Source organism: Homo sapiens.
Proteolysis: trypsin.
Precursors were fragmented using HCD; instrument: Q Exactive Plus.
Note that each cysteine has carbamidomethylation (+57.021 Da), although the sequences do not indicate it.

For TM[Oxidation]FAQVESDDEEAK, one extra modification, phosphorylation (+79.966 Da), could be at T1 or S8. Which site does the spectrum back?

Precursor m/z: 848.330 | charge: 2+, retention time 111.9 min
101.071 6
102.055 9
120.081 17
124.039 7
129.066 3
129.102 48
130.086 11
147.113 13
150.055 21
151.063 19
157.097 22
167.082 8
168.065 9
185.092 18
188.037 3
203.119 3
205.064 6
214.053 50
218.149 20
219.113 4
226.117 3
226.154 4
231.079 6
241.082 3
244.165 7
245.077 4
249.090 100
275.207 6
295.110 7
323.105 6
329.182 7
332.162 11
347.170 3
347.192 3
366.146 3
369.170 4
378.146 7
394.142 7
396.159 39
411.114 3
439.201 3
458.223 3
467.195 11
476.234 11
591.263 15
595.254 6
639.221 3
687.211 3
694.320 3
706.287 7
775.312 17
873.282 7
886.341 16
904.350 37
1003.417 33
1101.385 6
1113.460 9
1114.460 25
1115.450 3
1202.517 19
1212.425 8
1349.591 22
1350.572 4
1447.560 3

Result: site S8, TM[Oxidation]FAQVES[Phospho]DDEEAK. Agreement with b2 at 249.090, b3 at 396.159 and b4 at 467.195 is found for S8 but not for T1.

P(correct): 0.99
Peaks accounted for: 249.090 b2, 129.102 y1-H2O, 396.159 b3, 904.350 y8-H3PO4, 1003.417 y9-H3PO4, 1349.591 y12-H3PO4, 218.149 y2, 1202.517 y11-H3PO4, 185.092 b2-CH4SO, 120.081 F immonium, 775.312 y7-H3PO4, 591.263 y5, 147.113 y1, 332.162 b3-CH4SO, 476.234 y4, 467.195 b4, 130.086 y1-NH3, 102.055 E immonium, 1212.425 y10-NH3, 329.182 y3-H2O, 378.146 b3-H2O, 295.110 int. M[Oxidation]F, 706.287 y6, 873.282 y7, 101.071 Q immonium, 595.254 b5, 231.079 b2-H2O, 245.077 int. DE, 219.113 int. FA, 694.320 b6, 1447.560 y12, 366.146 int. M[Oxidation]FA, 347.192 y3, 458.223 y4-H2O, 439.201 a4, 347.170 int. FAQ